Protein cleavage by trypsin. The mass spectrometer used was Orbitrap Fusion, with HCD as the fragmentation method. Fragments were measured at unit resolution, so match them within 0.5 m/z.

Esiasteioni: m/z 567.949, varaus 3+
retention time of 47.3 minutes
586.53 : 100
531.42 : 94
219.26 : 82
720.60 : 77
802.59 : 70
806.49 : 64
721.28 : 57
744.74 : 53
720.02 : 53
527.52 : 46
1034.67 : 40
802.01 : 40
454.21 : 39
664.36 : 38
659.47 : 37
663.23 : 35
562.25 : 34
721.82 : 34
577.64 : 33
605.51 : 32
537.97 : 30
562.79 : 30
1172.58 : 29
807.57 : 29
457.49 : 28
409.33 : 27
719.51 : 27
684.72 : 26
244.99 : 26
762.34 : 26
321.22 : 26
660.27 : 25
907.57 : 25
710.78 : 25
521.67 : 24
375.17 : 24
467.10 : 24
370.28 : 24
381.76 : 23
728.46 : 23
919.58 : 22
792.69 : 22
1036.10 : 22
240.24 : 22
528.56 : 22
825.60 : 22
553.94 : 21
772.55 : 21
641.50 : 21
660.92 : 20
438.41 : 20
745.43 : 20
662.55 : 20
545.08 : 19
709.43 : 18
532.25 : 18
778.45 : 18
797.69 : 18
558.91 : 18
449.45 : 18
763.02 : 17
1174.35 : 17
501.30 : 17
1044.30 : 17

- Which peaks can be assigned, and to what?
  {"659.47": "y6", "806.49": "y7", "919.58": "y8", "1034.67": "y9", "664.36": "y12 2+", "728.46": "y13 2+", "802.01": "y14 2+", "370.28": "y3-NH3", "719.51": "y13-H2O 2+", "219.26": "a2", "531.42": "y5 or b5", "577.64": "b10-H2O 2+ or y10-H2O 2+", "586.53": "y10 2+ or b10 2+", "562.25": "parent-H2O 3+", "807.57": "y7 iso1"}

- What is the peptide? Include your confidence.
  VFQGVHDIFQGSPDR (very high, 99%)

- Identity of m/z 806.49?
  That peak, m/z 806.49, is y7: the last 7 residues (FQGSPDR), charge 1+.

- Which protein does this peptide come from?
  CobW C-terminal domain-containing protein (At1g80480, A0A654ESB2), residues 397 to 411; it is shared, with other genes numbering 2.